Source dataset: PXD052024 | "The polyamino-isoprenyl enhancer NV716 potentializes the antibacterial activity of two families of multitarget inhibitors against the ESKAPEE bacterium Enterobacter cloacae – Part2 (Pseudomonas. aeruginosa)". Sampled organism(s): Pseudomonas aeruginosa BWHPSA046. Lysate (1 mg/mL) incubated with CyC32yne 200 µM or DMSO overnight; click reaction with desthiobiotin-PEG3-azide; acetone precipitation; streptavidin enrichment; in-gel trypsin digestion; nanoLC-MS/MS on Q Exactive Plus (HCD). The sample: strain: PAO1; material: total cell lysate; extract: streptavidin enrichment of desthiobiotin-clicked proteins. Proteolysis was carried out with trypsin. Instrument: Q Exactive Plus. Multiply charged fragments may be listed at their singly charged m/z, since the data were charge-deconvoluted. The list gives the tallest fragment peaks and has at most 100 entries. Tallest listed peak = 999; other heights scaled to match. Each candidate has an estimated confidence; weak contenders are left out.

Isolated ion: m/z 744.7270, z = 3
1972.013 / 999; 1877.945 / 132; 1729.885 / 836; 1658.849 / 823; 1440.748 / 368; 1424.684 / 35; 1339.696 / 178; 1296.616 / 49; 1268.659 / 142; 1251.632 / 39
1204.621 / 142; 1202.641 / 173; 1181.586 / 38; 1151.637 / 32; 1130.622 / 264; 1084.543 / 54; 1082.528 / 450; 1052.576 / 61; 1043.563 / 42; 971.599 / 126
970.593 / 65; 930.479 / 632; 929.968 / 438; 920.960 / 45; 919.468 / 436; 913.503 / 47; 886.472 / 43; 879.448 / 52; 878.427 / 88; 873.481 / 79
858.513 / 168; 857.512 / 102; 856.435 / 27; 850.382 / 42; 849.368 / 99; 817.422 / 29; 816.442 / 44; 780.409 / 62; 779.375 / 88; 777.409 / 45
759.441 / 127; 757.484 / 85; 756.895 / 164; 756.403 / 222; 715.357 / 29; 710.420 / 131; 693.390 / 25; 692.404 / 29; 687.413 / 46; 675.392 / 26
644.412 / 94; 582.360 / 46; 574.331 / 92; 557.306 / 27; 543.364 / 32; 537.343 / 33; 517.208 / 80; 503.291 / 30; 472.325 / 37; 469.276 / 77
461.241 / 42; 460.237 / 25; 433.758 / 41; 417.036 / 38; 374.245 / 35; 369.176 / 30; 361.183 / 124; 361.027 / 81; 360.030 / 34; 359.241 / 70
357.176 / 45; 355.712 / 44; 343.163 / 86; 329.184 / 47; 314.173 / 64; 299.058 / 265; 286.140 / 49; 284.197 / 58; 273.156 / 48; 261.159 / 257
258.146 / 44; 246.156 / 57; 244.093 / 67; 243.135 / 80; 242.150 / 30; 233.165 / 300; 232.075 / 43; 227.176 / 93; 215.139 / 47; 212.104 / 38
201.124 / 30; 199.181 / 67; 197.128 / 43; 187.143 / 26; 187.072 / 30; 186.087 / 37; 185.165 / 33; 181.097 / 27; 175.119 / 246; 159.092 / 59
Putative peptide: FLLEAFATAPERPSLLDADR (99%)
Modified residues: none
Chemical formula: C101H158N26O31
Intensity explained: 50%
Measured neutral mass: 2231.159 Da
Marked peaks:
175.12 y1
181.10 y3++
187.07 internal DA
199.18 internal LL-CO
201.12 internal SL
215.14 internal LE-CO
227.18 internal LL
233.17 a2
243.14 internal LE
261.16 b2
314.17 internal LEA
361.18 y3
374.25 b3
461.24 internal LEAF
503.29 b4
574.33 b5
756.40 y14++
756.90 b14-H2O++
856.44 y16-H2O++
886.47 y8
920.96 y17-H2O++
929.97 y17++
1043.56 b10-H2O
1251.63 y11-NH3
1268.66 y11
1339.70 y12
1440.75 y13
1658.85 y15
1729.89 y16
1972.01 y18